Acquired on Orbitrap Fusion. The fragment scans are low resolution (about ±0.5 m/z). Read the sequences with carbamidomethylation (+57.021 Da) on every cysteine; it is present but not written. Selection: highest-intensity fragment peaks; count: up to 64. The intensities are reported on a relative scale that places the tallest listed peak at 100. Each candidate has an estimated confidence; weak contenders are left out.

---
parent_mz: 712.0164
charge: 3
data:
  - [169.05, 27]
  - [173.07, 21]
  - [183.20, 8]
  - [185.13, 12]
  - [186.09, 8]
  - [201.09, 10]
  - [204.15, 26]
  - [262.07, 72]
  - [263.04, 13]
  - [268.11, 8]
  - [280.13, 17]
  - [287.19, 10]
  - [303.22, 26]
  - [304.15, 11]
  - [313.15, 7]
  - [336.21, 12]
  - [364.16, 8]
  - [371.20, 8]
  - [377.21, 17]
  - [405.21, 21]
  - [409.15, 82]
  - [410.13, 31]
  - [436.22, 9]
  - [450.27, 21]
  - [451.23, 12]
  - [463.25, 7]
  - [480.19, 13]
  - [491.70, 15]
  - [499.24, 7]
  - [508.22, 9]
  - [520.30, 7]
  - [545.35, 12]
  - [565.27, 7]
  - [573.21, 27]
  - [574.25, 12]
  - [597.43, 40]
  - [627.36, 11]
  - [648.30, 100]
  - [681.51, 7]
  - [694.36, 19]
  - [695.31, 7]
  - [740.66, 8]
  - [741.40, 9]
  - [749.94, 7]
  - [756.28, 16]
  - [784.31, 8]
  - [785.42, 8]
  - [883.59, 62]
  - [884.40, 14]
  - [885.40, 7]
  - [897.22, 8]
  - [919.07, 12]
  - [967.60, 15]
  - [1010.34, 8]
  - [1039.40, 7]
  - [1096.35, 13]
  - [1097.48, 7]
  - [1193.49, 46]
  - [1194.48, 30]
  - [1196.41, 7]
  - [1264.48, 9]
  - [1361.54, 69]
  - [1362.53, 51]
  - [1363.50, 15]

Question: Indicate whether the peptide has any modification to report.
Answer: Yes, it bears a heavy SILAC label on R20.

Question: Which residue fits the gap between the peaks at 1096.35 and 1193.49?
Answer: It works out to 97.14, which fits proline (P) (residue mass 97.05).

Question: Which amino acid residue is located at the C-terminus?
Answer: Arginine, R.

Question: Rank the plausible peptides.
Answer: EAPAPVAHPAPGGPEEQWQR(+10) (very strong, 99%)

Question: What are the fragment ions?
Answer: 173.07 (a_2) | 183.20 (b_2-H2O) | 185.13 (y_1) | 201.09 (b_2) | 280.13 (b_3-H2O) | 313.15 (y_2) | 491.70 (y_7++) | 499.24 (y_3) | 565.27 (b_6) | 597.43 (y_10++) | 627.36 (y_4) | 749.94 (y_13++) | 756.28 (y_5) | 883.59 (y_16++) | 919.07 (y_17++) | 967.60 (y_18++) | 1039.40 (y_8) | 1096.35 (y_9) | 1097.48 (y_9 isotope) | 1193.49 (y_10) | 1194.48 (y_10 isotope) | 1264.48 (y_11) | 1361.54 (y_12) | 1362.53 (y_12 isotope)

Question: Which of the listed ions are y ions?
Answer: y1, y2, y3, y4, y5, y7, y8, y9, y10, y11, y12, y13, y16, y17 and y18.

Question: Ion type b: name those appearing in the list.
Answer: b2 and b6.